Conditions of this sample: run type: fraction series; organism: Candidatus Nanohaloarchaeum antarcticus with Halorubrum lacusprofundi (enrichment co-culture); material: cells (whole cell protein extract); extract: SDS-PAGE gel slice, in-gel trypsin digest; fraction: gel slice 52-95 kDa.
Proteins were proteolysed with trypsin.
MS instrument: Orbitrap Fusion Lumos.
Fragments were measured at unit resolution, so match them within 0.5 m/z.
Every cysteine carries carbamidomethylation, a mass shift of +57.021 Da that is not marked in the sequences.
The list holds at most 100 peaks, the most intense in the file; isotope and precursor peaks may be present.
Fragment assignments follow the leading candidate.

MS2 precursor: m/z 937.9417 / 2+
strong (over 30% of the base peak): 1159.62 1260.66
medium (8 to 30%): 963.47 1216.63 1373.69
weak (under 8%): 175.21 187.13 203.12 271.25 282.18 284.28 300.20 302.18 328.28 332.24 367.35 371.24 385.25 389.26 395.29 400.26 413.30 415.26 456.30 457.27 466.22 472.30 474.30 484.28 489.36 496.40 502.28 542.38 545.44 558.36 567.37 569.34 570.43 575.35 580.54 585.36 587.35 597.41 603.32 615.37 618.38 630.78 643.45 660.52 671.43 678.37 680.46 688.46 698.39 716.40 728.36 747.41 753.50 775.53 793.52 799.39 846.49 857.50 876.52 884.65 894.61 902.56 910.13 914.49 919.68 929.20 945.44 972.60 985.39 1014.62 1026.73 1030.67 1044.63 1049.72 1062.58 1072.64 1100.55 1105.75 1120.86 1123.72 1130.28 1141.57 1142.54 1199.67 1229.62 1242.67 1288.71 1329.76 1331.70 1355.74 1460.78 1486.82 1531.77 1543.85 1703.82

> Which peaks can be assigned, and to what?
m/z 489.36: y(3) +WQR
m/z 618.38: y(4) +E
m/z 747.41: y(5) +E
m/z 876.52: y(6) +E
m/z 963.47: y(7) +S
m/z 1062.58: y(8) +V
m/z 1159.62: y(9) +P
m/z 580.54: y(9)^2
m/z 1260.66: y(10) +T
m/z 1373.69: y(11) +L
m/z 1543.85: y(13) +GL
m/z 389.26: b(4)
m/z 502.28: b(5) +L
m/z 615.37: b(6) +L
m/z 716.40: b(7) +T
m/z 1141.57: y(9)-H2O
m/z 1242.67: y(10)-H2O
m/z 1355.74: y(11)-H2O
m/z 371.24: b(4)-H2O
m/z 484.28: b(5)-H2O
m/z 597.41: b(6)-H2O
m/z 698.39: b(7)-H2O
m/z 474.30: a(5)
m/z 929.20: parent-H2O^2

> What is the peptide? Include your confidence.
SDEGLLTPVSEEEWQR (very strong)